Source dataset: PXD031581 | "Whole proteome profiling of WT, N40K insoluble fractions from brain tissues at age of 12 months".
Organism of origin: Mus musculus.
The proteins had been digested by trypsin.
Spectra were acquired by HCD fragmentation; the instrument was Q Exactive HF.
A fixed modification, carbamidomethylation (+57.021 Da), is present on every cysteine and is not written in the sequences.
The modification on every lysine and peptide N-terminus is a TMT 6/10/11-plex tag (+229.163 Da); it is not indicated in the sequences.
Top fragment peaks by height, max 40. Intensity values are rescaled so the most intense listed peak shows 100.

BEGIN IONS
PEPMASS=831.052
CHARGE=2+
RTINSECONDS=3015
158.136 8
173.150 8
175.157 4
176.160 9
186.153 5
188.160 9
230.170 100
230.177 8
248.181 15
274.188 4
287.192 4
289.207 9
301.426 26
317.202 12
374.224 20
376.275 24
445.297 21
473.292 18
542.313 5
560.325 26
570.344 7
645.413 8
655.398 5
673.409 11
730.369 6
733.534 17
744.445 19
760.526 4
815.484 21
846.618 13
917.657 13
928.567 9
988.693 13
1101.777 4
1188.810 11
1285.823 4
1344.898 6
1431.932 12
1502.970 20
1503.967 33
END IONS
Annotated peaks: 376.275 [y1], 733.534 [y2], 846.618 [y3], 917.657 [y4], 988.693 [y5], 1101.777 [y6], 1188.810 [y7], 1344.898 [y9], 317.202 [b1], 374.224 [b2], 473.292 [b3], 560.325 [b4], 673.409 [b5], 744.445 [b6], 815.484 [b7], 928.567 [b8], 1285.823 [b9], 542.313 [b4-H2O], 655.398 [b5-H2O], 289.207 [a1], 445.297 [a3], 645.413 [a5], 230.170 [cleaved tag]
Leading candidate: SGVSLAALKK
Estimated confidence: 0.99
Alternative assignments: none
Mods: only the fixed ones
Monoisotopic mass: 1660.0856 Da
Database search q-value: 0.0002
Precursor neutral mass: 1660.089 Da
Order not fixed by the main ion series: none